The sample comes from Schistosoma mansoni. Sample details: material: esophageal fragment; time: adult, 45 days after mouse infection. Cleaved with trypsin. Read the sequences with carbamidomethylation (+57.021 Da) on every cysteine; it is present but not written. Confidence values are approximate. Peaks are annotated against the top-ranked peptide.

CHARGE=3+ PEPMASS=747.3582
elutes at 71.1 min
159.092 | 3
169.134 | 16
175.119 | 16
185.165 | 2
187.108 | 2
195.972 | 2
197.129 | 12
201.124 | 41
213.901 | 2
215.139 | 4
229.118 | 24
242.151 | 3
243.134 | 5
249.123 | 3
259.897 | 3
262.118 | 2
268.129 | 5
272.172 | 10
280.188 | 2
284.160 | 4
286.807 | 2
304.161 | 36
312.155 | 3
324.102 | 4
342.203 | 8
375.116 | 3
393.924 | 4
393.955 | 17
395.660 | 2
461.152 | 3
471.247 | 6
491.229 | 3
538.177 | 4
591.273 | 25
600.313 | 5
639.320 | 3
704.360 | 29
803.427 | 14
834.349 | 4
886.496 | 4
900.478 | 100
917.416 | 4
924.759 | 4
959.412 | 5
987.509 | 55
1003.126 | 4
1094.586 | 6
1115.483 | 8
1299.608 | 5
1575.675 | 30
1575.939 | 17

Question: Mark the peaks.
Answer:
m/z 169.134: int. PV-CO
m/z 175.119: y1
m/z 197.129: int. PV
m/z 201.124: a2
m/z 215.139: int. IT
m/z 229.118: b2
m/z 243.134: int. LE
m/z 284.160: int. SPV
m/z 304.161: y2
m/z 324.102: int. YC
m/z 342.203: b3
m/z 471.247: b4
m/z 591.273: y5
m/z 704.360: y6
m/z 803.427: y7
m/z 900.478: y8
m/z 987.509: y9

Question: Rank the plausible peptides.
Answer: DILEYCMTNISPVITADER [firm]

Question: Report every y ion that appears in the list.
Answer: y1, y2, y5, y6, y7, y8 and y9.

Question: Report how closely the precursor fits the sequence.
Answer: Theoretical m/z 747.3573; mass error +1.2 ppm.